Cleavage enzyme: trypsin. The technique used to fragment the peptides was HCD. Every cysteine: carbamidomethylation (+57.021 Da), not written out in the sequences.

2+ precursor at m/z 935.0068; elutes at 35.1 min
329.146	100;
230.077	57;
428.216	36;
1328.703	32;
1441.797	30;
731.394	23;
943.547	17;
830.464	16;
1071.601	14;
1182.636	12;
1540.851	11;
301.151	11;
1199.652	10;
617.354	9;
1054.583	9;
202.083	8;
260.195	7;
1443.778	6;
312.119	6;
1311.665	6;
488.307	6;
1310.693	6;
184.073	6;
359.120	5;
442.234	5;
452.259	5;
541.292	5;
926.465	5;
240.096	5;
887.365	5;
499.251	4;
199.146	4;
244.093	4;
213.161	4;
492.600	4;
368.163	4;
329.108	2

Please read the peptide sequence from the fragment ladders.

In neutral form, the 2+ precursor at m/z 935.0068 has a mass of 1867.999 Da.

Stepping through the y ions from the C-terminus, beginning from water plus a proton (19.018):
y2 260.195: +241.177 = possibly K + L/I (order not shown)
y4 488.307: +228.112 = possibly D + L/I, or E + V, or M + P (order not shown)
y5 617.354: +129.047 = E
y6 731.394: +114.040 = N
y7 830.464: +99.070 = V
y8 943.547: +113.083 = L/I
y9 1071.601: +128.054 = Q
y10 1199.652: +128.051 = Q
y11 1328.703: +129.051 = E
y12 1441.797: +113.094 = L/I
y13 1540.851: +99.054 = V
Taking the last y ion from MH+ leaves 328.16 = a gap (residues unknown)

b ladder from the N-terminus, baseline proton = 1.007:
b2 230.077: +229.070 = possibly D + N (order not shown)
b3 329.146: +99.069 = V
b4 428.216: +99.070 = V
b5 541.292: +113.076 = L/I
b ion 926.465: +385.173 = a gap (residues unknown)

Partial sequence: [229.070 Da]VVLEQQLVNE[228.112 Da][241.177 Da]. Mass does not tell L from I, so L stands for either.

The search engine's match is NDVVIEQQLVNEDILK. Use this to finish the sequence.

- ND: calculated 229.070, observed 229.070
- DI: calculated 228.111, observed 228.112
- LK: calculated 241.179, observed 241.177
Whole peptide: calculated 1867.989 Da, measured 1867.999.

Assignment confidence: 99%
Assignments:
- 199.146: int VV
- 202.083: a2
- 213.161: int VI
- 230.077: b2
- 244.093: int NE
- 260.195: y2
- 301.151: a3
- 312.119: b3-17
- 329.146: b3
- 359.120: int NED
- 428.216: b4
- 488.307: y4
- 499.251: int IEQQ
- 541.292: b5
- 617.354: y5
- 731.394: y6
- 830.464: y7
- 926.465: b8
- 943.547: y8
- 1054.583: y9-17
- 1071.601: y9
- 1182.636: y10-17
- 1199.652: y10
- 1310.693: y11-18
- 1311.665: y11-17
- 1328.703: y11
- 1441.797: y12
- 1540.851: y13